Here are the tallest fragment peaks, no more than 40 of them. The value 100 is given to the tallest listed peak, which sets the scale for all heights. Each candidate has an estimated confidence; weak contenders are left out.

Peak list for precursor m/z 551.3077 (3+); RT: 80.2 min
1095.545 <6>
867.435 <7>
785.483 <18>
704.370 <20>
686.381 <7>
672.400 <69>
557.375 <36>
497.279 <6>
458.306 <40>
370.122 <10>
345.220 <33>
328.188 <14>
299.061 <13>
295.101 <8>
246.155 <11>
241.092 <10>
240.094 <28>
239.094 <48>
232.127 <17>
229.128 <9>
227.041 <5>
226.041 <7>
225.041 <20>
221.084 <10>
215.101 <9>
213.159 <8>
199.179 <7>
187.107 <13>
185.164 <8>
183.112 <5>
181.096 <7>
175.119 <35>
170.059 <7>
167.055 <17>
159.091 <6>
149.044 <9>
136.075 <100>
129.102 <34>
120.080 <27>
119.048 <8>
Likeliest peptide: YKGGLANYLDVLVAR
Assignment confidence: 99%
Other possibilities: none found
Modified residues: none; Elemental formula: C76H122N20O21; Calculated monoisotopic mass: 1650.9093 Da; Taxon: Nitrospira moscoviensis
Explained peaks: immonium Y = 136.075; y_6+ = 672.400; y_4+ = 458.306; y_5+ = 557.375; y_1+ = 175.119; y_3+ = 345.220; b_7+ = 704.370; y_7+ = 785.483; y_6-NH3++ = 328.188; internal-DV-CO = 187.107; y_2+ = 246.155; y_2-NH3+ = 229.128; internal-DV = 215.101; internal-VL = 213.159; internal-VL-CO = 185.164; b_8+ = 867.435; b_10+ = 1095.545

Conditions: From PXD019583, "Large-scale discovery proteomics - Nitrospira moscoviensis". Material from Nitrospira moscoviensis was analysed. Experimental condition: run type: fraction series; strain: M-1; genome: NZ_CP011801.1; material: cells; medium: NOB mineral salts medium with nitrite; setting: membrane bioreactor, steady state; extract: soluble protein fraction, high pH reversed-phase fractionated; fraction: high pH fraction 6. Cleavage enzyme: trypsin. Tandem mass spectra were obtained on Q Exactive.